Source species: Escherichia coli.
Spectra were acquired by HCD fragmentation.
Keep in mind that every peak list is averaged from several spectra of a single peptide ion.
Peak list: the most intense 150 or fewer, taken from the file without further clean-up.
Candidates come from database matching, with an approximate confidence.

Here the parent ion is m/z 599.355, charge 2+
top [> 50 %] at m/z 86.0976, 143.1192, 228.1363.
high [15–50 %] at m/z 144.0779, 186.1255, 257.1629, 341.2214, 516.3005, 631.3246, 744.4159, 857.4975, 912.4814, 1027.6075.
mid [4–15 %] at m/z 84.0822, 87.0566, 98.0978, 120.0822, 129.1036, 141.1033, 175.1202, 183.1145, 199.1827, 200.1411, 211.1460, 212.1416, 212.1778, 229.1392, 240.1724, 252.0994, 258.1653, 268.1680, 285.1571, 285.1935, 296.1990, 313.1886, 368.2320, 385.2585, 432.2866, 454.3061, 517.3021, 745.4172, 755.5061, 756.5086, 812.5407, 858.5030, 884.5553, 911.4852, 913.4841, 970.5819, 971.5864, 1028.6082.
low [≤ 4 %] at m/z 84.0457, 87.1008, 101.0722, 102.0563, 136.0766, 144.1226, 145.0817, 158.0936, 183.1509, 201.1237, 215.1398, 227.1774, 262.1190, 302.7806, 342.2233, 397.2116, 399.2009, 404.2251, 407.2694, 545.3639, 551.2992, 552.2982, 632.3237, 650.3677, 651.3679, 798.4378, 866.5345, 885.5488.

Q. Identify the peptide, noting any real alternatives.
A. [Carbamidomethyl]-IGLLLDMPLR (99%)

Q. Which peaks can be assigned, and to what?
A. 86.0976 = Imm-L/I | 87.1008 = Imm-L/I isotope | 143.1192 = a1 | 144.1226 = a1 isotope | 158.0936 = y1-NH3 | 175.1202 = y1 | 183.1509 = int. PL-CO | 199.1827 = int. LL-CO | 200.1411 = a2 | 211.1460 = int. PL | 227.1774 = int. LL | 228.1363 = b2 | 229.1392 = b2 isotope | 341.2214 = b3 | 342.2233 = b3 isotope | 368.2320 = y3-NH3 | 385.2585 = y3 | 454.3061 = b4 | 516.3005 = y4 | 517.3021 = y4 isotope | 631.3246 = y5 | 632.3237 = y5 isotope | 744.4159 = y6 | 745.4172 = y6 isotope | 857.4975 = y7 | 858.5030 = y7 isotope | 970.5819 = y8 | 971.5864 = y8 isotope | 1027.6075 = y9 | 1028.6082 = y9 isotope

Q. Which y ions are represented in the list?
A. y1, y3, y4, y5, y6, y7, y8 and y9.

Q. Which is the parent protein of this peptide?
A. DNA-directed RNA polymerase subunit beta' (rpoC, P0A8T7), residues 124 to 133.

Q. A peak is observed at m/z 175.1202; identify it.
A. That peak, m/z 175.1202, is y1: the last residue (R), charge 1+.

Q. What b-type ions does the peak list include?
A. b2, b3 and b4.